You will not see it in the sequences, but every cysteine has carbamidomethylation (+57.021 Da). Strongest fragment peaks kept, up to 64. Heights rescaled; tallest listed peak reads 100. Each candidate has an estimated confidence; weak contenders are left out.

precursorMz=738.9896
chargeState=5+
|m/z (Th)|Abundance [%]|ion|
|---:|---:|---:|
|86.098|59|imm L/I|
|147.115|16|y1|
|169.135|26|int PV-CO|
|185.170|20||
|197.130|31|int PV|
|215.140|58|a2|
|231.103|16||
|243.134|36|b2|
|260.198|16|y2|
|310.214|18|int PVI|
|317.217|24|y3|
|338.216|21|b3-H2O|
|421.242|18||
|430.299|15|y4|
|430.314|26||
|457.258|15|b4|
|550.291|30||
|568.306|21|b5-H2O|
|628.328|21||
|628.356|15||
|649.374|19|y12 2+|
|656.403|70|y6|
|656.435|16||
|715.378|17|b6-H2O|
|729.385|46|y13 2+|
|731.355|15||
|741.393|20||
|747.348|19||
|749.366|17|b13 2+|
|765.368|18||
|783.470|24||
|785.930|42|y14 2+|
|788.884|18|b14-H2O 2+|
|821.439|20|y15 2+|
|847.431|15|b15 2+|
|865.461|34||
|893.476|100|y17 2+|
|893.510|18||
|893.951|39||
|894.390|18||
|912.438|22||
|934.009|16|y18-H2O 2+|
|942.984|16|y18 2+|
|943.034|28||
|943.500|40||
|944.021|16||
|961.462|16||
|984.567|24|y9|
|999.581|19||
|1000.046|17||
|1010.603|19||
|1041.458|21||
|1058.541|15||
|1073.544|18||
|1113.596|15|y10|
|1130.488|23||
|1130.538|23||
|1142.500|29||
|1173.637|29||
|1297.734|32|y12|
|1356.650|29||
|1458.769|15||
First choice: ELLTEFGYKGEETPVIVGSALCALEGRDPELGLK
ID confidence: 90%
Runners-up: -
Mods: only the fixed ones | Formula: C164H264N40O54S | Calculated mass: 3689.8862 Da | Precursor error: +6.9 ppm | Source protein: Elongation factor Tu, mitochondrial (TUFM, P49411) | Location: 204-237 | Protein's organism: Homo sapiens

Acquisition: Sample origin: Homo sapiens. Digestion of the proteins employed trypsin. These spectra were measured on TripleTOF 5600.